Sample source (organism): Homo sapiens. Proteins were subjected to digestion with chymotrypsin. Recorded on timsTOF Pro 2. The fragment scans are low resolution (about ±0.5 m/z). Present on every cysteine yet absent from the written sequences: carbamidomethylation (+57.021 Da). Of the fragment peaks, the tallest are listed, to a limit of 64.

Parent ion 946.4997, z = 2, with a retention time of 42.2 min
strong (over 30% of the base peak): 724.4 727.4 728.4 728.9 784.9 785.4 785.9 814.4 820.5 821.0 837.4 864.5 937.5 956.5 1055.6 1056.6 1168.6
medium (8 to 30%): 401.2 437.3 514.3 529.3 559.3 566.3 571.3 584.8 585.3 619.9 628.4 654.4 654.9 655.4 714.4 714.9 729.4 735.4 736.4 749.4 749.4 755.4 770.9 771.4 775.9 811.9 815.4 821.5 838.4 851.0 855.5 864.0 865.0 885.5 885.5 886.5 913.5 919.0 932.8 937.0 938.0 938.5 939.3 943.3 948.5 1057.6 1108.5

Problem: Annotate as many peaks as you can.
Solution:
| m/z | ion |
|---|---|
| 437.3 | y4 |
| 566.3 | y5 |
| 571.3 | b5 |
| 628.4 | b6 |
| 724.4 | y7 |
| 727.4 | b7 |
| 728.4 | b15²⁺ |
| 784.9 | b16²⁺ |
| 814.4 | b8 |
| 815.4 | b8 M+1 |
| 820.5 | b17²⁺ or y8-NH3 |
| 837.4 | y8 |
| 838.4 | y8 M+1 |
| 885.5 | b9 |
| 886.5 | b9 M+1 |
| 937.5 | parent-H2O²⁺ |
| 956.5 | b10 |
| 1055.6 | b11 |
| 1056.6 | b11 M+1 |
| 1168.6 | b12 |

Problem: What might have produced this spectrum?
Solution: VLDKDGVSAAVISAELASF (prob. 99%)